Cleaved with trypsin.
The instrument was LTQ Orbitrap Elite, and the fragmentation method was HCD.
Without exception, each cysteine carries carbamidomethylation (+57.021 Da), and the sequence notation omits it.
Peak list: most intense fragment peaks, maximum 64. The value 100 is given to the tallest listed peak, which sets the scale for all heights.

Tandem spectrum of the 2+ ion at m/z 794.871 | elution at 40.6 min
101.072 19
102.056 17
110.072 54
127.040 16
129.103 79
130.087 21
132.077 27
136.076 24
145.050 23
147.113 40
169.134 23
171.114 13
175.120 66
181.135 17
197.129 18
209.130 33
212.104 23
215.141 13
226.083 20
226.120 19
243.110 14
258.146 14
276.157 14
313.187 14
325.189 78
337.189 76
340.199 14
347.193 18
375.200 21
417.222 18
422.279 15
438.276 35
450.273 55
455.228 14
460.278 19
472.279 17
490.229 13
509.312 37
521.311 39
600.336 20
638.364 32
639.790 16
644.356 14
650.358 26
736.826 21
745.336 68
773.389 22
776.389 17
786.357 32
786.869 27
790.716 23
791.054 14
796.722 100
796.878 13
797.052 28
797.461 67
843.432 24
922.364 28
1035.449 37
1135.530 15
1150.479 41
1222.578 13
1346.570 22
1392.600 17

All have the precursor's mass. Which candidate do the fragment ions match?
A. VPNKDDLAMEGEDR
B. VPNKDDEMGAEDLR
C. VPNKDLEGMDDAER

Option C, VPNKDLEGMDDAER.

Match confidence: 99%
Fragment assignments: 175.120 (y1), 375.200 (y3), 490.229 (y4), 922.364 (y8), 1035.449 (y9), 1150.479 (y10), 639.790 (y11^2), 745.336 (y13^2), 197.129 (b2), 736.826 (y13-17^2), 650.358 (b6-17), 169.134 (a2), 786.357 (prec-17^2), 340.199 (int. PNK), 455.228 (int. PNKD), 102.056 (E immonium)